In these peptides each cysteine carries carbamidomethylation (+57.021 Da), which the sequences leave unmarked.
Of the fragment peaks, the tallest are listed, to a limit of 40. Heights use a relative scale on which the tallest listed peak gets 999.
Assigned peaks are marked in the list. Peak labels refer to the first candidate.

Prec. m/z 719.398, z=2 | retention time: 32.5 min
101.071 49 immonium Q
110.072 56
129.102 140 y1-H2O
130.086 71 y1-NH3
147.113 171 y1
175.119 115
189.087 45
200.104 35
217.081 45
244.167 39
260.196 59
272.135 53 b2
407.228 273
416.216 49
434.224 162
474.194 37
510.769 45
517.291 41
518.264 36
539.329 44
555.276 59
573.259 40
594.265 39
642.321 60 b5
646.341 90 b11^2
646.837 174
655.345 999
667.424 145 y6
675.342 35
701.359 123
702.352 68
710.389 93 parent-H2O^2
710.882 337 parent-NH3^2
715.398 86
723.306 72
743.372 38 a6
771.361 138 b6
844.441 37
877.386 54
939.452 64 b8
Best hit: RDLQEEPAPVRK
Assignment confidence: highly likely
Competing matches: -
Elemental formula: C61H104N20O20 | Monoisotopic mass: 1436.7736 Da | Bonds covered: 5 of 11 | From protein: Leucine-rich PPR motif-containing protein, mitochondrial (Lrpprc, Q6PB66) | Order not shown by the fragments: R1-D2, L3-E5, P7-A8, P9-R11
Probably co-isolated: AQEHQEPAESALK/2 at m/z 719.35, with b2 at 200.104, y2 at 260.196, b5 at 594.265, y7 at 715.398, b6 at 723.306, y8 at 844.441

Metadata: The sample was sourced from Mus musculus. Sample details: genotype: wild type. The digest was prepared with trypsin. Tandem mass spectra were obtained on Q Exactive Plus by means of HCD fragmentation.